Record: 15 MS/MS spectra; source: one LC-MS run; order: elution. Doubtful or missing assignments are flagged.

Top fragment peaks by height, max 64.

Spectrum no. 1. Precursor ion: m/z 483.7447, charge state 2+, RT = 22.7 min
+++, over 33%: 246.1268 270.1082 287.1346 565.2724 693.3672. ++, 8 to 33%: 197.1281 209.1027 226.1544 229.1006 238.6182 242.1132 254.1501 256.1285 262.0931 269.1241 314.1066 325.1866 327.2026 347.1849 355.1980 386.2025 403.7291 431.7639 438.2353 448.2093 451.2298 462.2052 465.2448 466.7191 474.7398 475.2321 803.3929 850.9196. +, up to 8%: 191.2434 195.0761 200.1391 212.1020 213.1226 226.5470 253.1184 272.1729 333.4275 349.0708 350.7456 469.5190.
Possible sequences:
  C[Carbamidomethyl]IKNFER (confidence 75%)
Peak labels:
y5: 693.3672
a2: 246.1268
y4: 565.2724
y2-NH3: 287.1346
p-NH3++: 475.2321
y5++: 347.1849
p-H2O++: 474.7398
y6++: 403.7291
y3: 451.2298

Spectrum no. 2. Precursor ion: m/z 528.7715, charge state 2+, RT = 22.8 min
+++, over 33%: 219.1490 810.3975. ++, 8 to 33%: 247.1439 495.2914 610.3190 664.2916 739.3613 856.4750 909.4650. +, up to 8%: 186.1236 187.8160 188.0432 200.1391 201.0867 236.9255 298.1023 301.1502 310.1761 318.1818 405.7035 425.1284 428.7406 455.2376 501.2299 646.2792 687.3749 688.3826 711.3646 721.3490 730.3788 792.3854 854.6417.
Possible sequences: no peptide assigned

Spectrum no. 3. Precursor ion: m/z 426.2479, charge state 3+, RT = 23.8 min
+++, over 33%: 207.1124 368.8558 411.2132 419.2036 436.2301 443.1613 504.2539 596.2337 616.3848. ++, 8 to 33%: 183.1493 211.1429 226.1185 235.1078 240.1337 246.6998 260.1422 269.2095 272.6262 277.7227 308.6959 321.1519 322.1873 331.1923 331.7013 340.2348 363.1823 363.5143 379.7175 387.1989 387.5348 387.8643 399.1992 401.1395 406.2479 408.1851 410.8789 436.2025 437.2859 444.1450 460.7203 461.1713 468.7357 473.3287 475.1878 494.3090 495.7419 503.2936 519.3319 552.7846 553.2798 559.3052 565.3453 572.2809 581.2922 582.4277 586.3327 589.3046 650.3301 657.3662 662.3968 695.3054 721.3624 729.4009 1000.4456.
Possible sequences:
  KKLLVVC[Carbamidomethyl]SSDK (confidence 40%)
Peak labels:
y5: 596.2337
y4: 436.2025
y6: 695.3054
b5: 582.4277

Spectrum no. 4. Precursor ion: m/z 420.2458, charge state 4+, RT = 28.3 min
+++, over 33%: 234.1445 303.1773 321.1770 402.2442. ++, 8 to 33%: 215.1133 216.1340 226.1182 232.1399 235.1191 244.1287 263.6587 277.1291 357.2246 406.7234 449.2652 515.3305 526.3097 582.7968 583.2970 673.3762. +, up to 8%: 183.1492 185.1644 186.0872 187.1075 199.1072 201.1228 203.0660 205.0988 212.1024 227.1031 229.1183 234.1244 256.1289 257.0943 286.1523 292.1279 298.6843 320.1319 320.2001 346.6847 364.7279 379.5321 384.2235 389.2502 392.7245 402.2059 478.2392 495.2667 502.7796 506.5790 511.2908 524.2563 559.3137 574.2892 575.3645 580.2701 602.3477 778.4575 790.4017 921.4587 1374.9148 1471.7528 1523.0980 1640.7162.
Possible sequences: unassigned

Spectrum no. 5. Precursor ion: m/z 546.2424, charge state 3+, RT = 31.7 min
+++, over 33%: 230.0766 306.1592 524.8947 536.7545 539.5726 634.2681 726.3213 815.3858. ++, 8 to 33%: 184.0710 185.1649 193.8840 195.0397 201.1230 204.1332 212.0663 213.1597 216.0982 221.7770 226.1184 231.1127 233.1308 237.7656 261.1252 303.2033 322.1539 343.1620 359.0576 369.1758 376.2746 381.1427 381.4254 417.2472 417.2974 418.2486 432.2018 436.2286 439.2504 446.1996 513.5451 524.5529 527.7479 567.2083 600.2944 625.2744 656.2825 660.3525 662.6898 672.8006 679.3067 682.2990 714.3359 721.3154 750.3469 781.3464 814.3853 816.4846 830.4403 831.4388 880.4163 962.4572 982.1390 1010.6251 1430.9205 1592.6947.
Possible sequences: none found

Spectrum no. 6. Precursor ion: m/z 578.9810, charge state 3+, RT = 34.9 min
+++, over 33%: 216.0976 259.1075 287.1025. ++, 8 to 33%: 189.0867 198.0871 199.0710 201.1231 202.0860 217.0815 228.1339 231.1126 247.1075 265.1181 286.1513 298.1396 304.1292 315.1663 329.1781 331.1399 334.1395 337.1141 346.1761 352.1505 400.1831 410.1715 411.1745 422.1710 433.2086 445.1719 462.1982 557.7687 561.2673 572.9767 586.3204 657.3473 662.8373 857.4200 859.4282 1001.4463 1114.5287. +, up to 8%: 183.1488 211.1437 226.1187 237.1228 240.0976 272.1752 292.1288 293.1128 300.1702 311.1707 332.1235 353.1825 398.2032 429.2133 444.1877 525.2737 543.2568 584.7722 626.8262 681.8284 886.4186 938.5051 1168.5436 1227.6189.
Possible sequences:
  QQILWQASSHLGAPAK (confidence 60%)
Peak labels:
p-H2O+++: 572.9767
y2-NH3: 201.1231
b2-NH3: 240.0976
y10: 938.5051
b3-NH3: 353.1825
y11-NH3++: 525.2737
y12++: 626.8262

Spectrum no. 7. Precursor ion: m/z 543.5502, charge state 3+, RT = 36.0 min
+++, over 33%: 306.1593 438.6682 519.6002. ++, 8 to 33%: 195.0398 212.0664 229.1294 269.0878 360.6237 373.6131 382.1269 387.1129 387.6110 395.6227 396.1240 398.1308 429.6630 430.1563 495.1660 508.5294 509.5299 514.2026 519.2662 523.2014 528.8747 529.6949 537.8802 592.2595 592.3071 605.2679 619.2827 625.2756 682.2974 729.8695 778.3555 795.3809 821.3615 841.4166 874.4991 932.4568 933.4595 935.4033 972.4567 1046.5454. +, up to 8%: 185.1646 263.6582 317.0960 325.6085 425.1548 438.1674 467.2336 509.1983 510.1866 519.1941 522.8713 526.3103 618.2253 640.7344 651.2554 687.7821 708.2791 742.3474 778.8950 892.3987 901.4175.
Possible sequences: no confident match

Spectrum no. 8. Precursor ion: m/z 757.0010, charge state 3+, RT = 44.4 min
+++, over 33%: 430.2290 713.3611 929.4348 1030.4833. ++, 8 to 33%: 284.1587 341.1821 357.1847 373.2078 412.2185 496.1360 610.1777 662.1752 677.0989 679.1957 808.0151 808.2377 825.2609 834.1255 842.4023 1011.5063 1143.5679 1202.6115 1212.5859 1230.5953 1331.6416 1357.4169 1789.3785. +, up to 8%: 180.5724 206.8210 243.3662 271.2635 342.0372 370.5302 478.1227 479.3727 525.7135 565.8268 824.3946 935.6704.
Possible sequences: no peptide assigned

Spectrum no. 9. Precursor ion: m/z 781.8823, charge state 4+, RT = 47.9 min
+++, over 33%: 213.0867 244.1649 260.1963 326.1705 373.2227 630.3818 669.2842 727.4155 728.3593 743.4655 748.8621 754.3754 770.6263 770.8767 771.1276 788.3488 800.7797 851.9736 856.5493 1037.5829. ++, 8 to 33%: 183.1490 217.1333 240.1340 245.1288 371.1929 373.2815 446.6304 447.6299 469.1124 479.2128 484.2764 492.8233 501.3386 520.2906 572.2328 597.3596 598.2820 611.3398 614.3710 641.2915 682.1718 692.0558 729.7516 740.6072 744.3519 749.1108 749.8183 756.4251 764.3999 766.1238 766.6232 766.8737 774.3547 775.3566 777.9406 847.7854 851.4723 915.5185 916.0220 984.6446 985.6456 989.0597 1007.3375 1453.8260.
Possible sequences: no confident match

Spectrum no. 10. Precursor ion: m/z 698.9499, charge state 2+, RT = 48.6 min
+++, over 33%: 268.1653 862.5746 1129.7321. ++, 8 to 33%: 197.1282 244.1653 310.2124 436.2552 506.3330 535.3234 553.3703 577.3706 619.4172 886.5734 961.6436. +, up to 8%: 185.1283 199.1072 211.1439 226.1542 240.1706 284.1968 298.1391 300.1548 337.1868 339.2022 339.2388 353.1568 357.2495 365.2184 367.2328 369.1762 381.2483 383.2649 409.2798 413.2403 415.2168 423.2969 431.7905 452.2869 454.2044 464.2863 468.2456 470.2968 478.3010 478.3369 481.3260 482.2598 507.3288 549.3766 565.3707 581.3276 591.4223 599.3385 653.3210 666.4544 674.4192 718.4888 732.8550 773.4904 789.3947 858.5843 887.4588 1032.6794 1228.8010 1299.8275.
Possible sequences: not identified

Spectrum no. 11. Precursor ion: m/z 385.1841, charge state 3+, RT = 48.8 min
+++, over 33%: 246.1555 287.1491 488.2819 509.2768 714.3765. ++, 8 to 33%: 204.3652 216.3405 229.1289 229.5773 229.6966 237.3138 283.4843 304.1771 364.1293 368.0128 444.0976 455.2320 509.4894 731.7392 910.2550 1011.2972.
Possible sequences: none found

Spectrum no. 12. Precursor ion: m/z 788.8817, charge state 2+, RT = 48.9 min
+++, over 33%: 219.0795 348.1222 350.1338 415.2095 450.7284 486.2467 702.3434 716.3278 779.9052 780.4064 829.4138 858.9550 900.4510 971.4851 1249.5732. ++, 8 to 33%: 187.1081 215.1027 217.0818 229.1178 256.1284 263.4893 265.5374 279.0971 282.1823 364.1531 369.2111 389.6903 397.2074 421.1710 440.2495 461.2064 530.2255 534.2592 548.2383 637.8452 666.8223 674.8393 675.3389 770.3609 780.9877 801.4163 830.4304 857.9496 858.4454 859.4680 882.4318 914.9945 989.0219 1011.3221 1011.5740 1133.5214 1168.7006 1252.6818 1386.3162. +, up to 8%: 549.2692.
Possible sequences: no reliable match

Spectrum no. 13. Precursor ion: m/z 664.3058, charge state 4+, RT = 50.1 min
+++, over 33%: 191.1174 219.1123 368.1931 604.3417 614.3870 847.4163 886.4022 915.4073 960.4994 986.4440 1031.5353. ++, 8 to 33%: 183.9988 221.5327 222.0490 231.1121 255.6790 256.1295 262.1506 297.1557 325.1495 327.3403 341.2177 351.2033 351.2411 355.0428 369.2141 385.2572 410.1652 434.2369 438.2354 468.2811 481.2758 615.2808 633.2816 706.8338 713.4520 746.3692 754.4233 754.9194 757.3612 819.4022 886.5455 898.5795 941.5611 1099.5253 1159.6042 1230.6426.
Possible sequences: not identified

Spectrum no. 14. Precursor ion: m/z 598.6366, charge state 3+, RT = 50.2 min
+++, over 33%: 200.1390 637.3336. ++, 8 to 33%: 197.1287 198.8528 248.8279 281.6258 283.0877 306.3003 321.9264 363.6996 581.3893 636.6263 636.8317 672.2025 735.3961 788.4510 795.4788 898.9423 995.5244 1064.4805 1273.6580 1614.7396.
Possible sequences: no peptide assigned

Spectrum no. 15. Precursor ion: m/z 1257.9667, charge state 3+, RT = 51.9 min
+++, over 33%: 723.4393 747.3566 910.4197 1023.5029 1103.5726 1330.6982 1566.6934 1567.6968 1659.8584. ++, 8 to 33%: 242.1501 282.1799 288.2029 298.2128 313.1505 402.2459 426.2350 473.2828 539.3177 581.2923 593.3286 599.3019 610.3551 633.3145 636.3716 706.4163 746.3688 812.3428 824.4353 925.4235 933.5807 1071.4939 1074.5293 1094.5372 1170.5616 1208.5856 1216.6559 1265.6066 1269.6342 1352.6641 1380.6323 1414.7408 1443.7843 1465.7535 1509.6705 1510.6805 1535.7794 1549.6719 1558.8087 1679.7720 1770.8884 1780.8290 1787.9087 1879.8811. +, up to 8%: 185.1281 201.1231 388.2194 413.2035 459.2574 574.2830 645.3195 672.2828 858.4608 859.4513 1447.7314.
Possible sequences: unidentified

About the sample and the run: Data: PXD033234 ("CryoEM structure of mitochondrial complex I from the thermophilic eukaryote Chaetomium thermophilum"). The biological material was derived from Thermochaetoides thermophila. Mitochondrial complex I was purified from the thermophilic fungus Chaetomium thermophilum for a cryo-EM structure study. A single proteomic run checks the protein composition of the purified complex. Recorded for this sample: material: purified mitochondrial complex I. Digest: trypsin. Instrument = Orbitrap Fusion Lumos; fragmentation = HCD.